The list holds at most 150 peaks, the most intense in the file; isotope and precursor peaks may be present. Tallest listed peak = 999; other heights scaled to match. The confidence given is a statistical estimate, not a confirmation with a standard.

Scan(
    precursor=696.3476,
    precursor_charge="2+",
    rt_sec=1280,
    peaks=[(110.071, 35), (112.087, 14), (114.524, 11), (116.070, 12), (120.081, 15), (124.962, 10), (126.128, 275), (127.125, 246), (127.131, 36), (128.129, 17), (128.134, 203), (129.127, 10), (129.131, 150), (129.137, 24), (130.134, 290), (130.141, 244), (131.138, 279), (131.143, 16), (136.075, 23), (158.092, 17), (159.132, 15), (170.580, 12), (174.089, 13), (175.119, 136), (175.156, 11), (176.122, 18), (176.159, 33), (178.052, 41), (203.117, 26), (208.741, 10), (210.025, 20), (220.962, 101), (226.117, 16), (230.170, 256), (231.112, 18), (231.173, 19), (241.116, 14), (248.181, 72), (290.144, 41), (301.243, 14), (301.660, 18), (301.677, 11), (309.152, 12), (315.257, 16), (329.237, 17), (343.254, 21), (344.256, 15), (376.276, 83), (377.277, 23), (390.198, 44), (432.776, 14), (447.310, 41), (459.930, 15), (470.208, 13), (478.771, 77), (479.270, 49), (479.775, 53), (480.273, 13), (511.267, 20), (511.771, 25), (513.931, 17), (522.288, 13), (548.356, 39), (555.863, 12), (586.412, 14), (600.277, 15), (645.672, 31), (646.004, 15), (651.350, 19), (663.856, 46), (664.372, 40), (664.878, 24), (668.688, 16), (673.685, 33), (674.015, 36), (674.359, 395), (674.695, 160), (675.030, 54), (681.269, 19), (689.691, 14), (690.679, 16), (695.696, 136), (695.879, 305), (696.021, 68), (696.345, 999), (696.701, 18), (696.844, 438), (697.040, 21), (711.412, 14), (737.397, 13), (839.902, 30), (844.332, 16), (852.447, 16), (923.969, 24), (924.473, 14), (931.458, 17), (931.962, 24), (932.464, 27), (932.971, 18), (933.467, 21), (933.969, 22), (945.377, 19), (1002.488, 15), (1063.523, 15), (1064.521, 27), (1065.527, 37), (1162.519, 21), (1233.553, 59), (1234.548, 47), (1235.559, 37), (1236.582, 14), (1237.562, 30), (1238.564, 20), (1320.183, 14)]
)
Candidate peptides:
#1 (+229.16)-C(+57.02)C(+57.02)MYTAK(+229.16) (favoured)
Ion assignments: 126.128 reporter, 127.125 reporter, 127.131 reporter, 128.129 reporter, 128.134 reporter, 129.127 reporter, 129.131 reporter, 129.137 reporter, 130.134 reporter, 130.141 reporter, 131.138 reporter, 131.143 reporter, 136.075 imm Y, 230.170 tag ion, 231.173 tag ion isotope, 376.276 y1, 377.277 y1 isotope, 390.198 b1, 447.310 y2, 548.356 y3, 681.269 b3, 696.345 parent 2+, 696.844 parent 2+ isotope, 711.412 y4, 844.332 b4, 945.377 b5, 1002.488 y6

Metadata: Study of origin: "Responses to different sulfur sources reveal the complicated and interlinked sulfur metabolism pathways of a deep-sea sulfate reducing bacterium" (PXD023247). The sample was sourced from Oceanidesulfovibrio marinus. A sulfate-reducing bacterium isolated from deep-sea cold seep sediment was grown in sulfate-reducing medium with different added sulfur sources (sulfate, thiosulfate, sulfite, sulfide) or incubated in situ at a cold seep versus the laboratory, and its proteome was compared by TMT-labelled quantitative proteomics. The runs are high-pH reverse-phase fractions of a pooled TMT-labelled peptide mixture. The sample was digested using trypsin. These are HCD spectra acquired on Q Exactive Plus.